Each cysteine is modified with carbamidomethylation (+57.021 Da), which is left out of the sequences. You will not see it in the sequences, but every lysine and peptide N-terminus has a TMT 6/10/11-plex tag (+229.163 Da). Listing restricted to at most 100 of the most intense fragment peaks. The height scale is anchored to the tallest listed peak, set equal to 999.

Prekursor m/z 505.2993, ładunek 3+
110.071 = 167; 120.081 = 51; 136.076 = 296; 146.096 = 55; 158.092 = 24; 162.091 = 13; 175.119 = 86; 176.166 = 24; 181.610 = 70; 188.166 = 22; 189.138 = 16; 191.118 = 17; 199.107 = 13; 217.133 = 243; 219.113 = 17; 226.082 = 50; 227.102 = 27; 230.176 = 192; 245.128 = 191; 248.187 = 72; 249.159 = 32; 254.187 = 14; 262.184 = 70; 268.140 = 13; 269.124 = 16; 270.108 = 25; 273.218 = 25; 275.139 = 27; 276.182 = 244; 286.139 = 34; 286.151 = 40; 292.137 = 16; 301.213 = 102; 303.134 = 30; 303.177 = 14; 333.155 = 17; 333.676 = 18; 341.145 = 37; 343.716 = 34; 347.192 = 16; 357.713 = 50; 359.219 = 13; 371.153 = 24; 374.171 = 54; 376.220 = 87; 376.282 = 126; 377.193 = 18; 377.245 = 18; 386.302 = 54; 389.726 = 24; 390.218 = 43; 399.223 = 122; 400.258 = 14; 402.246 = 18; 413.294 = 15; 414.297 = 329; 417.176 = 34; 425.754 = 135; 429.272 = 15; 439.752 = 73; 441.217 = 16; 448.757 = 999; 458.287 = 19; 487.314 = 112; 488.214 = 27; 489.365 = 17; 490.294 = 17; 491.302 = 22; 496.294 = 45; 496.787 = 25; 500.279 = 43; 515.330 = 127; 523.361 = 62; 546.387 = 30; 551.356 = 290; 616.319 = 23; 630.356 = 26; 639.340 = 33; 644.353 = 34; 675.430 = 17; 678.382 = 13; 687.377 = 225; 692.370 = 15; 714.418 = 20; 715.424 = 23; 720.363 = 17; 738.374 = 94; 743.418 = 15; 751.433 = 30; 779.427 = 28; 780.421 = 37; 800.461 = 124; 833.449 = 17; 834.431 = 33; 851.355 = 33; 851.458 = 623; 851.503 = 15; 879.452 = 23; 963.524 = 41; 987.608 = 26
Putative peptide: AIHYIGDLVQR
Confidence in the match: 99%
Not ruled out: none
Mass error: +9.6 ppm
Share of listed intensity explained: 24%
Taxon: Escherichia coli
Precursor neutral mass: 1512.876 Da
Residues the ladder does not order: A1-H3
Fragment matches: [(110.071, "immonium H"), (136.076, "immonium Y"), (158.092, "y1-NH3"), (175.119, "y1"), (276.182, "b3 2+"), (286.139, "int. IGD"), (286.151, "y2-NH3"), (303.177, "y2"), (357.713, "b4 2+"), (399.223, "int. IGDL"), (402.246, "y3"), (500.279, "b7 2+"), (515.330, "y4"), (630.356, "y5"), (687.377, "y6"), (714.418, "b4"), (800.461, "y7"), (963.524, "y8")]

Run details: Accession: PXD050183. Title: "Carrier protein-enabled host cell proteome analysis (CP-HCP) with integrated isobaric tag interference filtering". The analysed material came from Escherichia coli. The sample: strain: DH5-alpha; material: cell lysate digest; medium: LB broth. For digestion, trypsin was used. For these measurements the instrument was Orbitrap Fusion and fragmentation was done by HCD.